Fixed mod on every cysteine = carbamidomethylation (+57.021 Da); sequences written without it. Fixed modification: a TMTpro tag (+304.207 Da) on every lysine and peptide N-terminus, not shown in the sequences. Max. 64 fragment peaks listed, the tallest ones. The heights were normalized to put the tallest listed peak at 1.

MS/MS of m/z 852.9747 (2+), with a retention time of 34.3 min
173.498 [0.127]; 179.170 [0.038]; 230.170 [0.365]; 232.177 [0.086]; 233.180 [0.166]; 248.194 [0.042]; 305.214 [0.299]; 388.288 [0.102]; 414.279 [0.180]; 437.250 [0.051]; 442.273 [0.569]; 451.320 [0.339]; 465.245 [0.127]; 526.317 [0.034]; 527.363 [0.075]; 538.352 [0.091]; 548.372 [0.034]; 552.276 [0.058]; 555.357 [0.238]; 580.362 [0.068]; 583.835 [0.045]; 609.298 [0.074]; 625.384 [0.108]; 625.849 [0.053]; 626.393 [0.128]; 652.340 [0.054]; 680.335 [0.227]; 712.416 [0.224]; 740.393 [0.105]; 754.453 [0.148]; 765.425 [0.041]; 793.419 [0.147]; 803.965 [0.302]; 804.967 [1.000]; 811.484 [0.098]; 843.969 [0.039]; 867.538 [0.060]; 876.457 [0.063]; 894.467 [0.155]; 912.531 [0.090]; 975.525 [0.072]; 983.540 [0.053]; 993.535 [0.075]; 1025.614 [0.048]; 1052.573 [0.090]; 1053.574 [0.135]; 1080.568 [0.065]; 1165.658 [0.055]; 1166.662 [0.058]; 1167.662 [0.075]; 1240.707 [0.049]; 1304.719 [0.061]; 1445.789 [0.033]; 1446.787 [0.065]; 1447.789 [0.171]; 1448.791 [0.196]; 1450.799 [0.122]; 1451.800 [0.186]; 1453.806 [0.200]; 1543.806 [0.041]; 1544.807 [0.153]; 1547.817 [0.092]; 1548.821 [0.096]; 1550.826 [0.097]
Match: CSGALTVSSSK (secure, 99%)
Calculated mass: 1703.9373 Da
Matched intensity: 31%
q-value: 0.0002
Residues whose order the peaks leave open: none
Fragment ions:
y1: 451.320
y2: 538.352
y3: 625.384
y4: 712.416
y5: 811.484
y6: 912.531
y7: 1025.614
y10: 1240.707
b1: 465.245
b2: 552.276
b3: 609.298
b4: 680.335
b5: 793.419
b6: 894.467
b7: 993.535
b8: 1080.568
b6-H2O: 876.457
b7-H2O: 975.525
a1: 437.250
a4: 652.340
a5: 765.425
a8: 1052.573
prec-H2O²⁺: 843.969
cleaved tag: 305.214

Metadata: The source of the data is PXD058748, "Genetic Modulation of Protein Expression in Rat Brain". Source species: Rattus norvegicus. Recorded for this sample: material: whole brain. Digested with trypsin. Acquired on Orbitrap Fusion with HCD.